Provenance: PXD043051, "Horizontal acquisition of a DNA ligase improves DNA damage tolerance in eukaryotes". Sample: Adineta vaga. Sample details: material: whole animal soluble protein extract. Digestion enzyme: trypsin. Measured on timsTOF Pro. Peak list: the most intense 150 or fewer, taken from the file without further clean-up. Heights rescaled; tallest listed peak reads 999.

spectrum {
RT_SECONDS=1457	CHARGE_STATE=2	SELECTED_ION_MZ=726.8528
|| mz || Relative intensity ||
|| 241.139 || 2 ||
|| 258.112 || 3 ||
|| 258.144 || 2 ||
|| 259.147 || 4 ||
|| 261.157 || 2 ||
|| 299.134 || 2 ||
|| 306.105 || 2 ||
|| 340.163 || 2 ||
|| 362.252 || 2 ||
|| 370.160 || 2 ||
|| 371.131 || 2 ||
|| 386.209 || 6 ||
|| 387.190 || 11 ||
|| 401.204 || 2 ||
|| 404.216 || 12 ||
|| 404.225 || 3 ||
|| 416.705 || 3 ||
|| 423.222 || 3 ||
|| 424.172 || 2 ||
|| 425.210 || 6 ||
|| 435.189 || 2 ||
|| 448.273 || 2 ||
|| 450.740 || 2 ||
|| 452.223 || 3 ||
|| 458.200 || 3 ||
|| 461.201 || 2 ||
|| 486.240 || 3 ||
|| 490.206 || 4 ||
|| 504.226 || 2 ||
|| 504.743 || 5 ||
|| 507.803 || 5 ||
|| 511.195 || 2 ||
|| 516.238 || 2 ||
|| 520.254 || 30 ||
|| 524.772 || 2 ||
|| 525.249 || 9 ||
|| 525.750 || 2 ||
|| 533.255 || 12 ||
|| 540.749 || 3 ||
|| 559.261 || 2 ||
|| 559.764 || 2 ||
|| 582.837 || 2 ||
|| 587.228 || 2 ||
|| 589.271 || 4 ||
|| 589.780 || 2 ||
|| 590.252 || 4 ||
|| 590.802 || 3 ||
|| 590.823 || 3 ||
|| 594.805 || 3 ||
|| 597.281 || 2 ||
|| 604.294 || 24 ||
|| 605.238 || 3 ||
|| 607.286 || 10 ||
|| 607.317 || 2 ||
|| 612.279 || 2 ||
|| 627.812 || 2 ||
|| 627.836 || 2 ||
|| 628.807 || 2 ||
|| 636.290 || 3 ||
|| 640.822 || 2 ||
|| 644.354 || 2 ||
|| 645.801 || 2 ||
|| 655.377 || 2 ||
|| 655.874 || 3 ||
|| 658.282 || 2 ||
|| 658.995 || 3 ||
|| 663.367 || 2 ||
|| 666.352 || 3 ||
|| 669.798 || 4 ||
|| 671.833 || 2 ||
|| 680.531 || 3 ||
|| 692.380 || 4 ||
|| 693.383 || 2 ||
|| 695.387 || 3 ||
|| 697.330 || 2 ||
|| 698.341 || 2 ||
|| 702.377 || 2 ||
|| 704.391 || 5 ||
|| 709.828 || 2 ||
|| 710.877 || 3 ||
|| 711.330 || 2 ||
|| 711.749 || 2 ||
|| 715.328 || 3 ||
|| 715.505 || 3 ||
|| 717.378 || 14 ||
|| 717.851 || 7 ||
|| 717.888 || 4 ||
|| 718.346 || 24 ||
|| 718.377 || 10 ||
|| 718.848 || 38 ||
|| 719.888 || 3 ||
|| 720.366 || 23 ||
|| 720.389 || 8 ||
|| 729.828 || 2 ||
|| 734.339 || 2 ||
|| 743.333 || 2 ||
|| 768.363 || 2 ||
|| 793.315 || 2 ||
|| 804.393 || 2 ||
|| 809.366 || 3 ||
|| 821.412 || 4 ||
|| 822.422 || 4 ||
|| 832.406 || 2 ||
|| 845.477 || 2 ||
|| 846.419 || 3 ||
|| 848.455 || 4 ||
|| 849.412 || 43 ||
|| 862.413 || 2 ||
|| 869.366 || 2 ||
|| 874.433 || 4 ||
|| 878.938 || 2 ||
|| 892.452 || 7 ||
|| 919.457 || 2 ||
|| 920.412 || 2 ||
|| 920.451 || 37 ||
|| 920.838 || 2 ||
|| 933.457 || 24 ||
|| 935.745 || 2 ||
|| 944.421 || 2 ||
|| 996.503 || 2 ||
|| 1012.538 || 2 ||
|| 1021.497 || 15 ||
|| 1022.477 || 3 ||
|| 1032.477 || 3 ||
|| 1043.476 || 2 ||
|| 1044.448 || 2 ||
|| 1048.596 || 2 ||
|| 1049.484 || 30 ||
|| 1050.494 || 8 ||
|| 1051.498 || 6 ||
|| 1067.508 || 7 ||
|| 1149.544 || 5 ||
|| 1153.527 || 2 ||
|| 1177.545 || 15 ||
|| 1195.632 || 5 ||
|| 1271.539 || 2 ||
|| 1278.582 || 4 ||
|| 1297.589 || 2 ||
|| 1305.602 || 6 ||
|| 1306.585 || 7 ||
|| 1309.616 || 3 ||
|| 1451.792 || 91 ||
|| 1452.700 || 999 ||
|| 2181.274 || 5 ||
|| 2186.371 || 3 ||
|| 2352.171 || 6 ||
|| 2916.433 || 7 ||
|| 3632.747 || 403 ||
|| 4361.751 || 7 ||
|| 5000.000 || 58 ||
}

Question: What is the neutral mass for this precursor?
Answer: Taking the proton mass 1.00728 off the m/z and then multiplying by 2 gives 1451.691 Da.

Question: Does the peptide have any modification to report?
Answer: None to report.

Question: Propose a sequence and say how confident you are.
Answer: RFTDSLEAEQEK
Assignment confidence: 0.99

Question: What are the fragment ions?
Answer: 404.216 y3 | 533.255 y4 | 604.294 y5 | 846.419 y7 | 933.457 y8 | 1149.544 y10 | 520.254 b4 | 607.286 b5 | 720.366 b6 | 849.412 b7 | 425.210 b7²⁺ | 920.451 b8 | 1049.484 b9 | 525.249 b9²⁺ | 1177.545 b10 | 589.271 b10²⁺ | 1306.585 b11 | 258.144 y2-H2O | 386.209 y3-H2O | 387.190 y3-NH3 | 516.238 y4-NH3 | 715.328 y6-H2O | 1278.582 y11-H2O | 590.252 b5-NH3 | 452.223 b8-NH3²⁺ | 1032.477 b9-NH3 | 821.412 a7 | 892.452 a8 | 1021.497 a9 | 717.851 parent-H2O²⁺ | 718.346 parent-NH3²⁺ | 1452.700 parent | 525.750 b9²⁺ M+1 | 718.848 parent-NH3²⁺ M+1 | 822.422 a7 M+1 | 1050.494 b9 M+1 | 1051.498 b9 M+2

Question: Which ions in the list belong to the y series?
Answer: y3, y4, y5, y7, y8 and y10.